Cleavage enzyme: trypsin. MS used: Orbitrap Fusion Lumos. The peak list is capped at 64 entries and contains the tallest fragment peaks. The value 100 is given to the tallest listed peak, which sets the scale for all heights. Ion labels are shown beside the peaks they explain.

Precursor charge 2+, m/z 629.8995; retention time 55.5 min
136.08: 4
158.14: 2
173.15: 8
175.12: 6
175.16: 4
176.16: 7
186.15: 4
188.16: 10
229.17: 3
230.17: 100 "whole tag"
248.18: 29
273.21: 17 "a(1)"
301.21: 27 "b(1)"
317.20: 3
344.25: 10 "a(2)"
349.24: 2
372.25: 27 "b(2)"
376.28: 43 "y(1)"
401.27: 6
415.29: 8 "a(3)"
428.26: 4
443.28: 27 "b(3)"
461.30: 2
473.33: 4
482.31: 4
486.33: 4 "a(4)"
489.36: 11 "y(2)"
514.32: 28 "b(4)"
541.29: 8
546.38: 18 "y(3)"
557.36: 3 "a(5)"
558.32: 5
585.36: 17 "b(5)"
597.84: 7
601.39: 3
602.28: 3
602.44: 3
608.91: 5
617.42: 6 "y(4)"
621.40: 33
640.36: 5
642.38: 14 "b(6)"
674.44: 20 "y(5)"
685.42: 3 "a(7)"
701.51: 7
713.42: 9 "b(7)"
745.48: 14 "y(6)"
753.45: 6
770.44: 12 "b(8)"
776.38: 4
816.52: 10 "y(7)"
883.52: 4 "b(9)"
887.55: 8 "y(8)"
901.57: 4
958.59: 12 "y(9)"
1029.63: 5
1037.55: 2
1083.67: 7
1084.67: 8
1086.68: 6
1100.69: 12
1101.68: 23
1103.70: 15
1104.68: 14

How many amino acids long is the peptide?
The peptide has 10 residues.

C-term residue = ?
Lysine, i.e. K.

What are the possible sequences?
(tmt)-AAAAAGAGLK(tmt)
Match confidence: secure

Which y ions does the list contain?
y1, y2, y3, y4, y5, y6, y7, y8 and y9.

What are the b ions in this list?
b1, b2, b3, b4, b5, b6, b7, b8 and b9.

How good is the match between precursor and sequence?
The theoretical value, m/z 629.8978, yields a relative error of +2.7 ppm.